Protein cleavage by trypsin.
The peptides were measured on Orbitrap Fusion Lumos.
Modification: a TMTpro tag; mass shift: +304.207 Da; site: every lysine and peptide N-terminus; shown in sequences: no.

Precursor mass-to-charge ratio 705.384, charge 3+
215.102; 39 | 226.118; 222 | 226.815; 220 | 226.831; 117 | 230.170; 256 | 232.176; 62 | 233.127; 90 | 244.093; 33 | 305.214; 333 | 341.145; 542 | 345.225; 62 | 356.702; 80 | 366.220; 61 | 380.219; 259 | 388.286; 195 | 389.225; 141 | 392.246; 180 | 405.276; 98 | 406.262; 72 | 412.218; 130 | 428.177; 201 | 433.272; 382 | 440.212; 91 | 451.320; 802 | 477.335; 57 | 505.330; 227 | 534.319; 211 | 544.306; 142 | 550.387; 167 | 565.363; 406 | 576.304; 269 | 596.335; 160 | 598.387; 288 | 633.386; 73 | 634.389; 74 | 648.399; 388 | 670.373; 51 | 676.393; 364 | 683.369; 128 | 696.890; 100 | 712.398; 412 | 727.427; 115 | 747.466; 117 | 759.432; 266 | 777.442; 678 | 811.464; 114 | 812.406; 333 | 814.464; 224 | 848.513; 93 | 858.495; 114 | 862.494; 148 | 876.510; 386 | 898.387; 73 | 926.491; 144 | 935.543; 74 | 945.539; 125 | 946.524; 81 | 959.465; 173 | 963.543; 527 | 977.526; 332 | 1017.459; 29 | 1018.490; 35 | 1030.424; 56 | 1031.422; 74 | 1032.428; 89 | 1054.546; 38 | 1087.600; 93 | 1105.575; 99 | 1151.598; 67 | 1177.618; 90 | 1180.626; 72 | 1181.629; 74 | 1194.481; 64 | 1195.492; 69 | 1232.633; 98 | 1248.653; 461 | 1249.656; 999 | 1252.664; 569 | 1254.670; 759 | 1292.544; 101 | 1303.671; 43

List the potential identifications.
SIGNTVSPQDVM[Oxidation]NK (confidence 0.99)

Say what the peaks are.
305.214 cleaved tag
341.145 internal-PQD
356.702 y3(2+)
392.246 b1
412.218 internal-VSPQ
428.177 internal-SPQD
440.212 internal-PQDV
451.320 y1
477.335 a2
505.330 b2
544.306 y7-CH4SO(2+)
565.363 y2
576.304 y7(2+)
648.399 a4
676.393 b4
712.398 y3
747.466 y4-CH4SO
759.432 b5-H2O
777.442 b5
811.464 y4
848.513 a6
858.495 b6-H2O
862.494 y5-CH4SO
876.510 b6
926.491 y5
935.543 a7
945.539 b7-H2O
946.524 b7-NH3
963.543 b7
1054.546 y6
1087.600 y7-CH4SO
1151.598 y7
1303.671 b10

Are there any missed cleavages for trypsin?
No missed cleavages.

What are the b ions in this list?
b1, b2, b4, b5, b6, b7 and b10.

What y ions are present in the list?
y1, y2, y3, y4, y5, y6 and y7.

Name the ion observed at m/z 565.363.
That's y2 at m/z 565.363, in other words the last 2 residues (NK), charge 1+.